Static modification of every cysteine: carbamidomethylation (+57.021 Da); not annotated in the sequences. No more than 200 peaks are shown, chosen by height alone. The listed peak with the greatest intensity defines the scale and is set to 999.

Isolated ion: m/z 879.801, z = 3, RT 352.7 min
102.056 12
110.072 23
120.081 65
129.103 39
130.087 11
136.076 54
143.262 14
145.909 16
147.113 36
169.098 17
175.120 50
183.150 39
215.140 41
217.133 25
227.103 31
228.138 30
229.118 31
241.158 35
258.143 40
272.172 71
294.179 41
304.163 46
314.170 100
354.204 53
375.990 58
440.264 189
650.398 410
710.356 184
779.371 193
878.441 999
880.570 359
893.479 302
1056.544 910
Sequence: AELEALVQDTVVEIAYNEPLPAPR
Reliability: 90%
Modified residues: none
Intensity explained: 48%
Cleavages seen: 7 of 23
Source protein: Putative transmembrane protein (BN1205_014290, A0A125YJ25)
Position in protein: 734-757
Taxon: Toxoplasma gondii
Measured neutral mass: 2636.381 Da
Residues the ladder does not order: A1-L3, E4-A15, N17-E18, P19-L20, P21-A22
Peak annotations: 102.056 immonium E | 136.076 immonium Y | 169.098 internal PA | 175.120 y1+ | 227.103 internal EP | 229.118 internal VE | 272.172 y2+ | 314.170 b3+ | 440.264 y4+ | 650.398 y6+ | 893.479 y8+ | 1056.544 y9+

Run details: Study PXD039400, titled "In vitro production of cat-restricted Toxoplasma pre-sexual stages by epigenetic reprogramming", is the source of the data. The study's record names Homo sapiens and Toxoplasma gondii RH. The study tests whether the transcription factors AP2XII-1 and AP2XI-2 repress merozoite genes in Toxoplasma tachyzoites. Human fibroblasts were infected with an RH strain in which both factors carry auxin-inducible degrons. The cells were treated with indole-3-acetic acid for 24, 32 or 48 h or mock-treated, and whole-proteome changes were measured in three biological replicates per condition. Enzymatic digestion was performed using trypsin. Mass spectrometer: Q Exactive HF.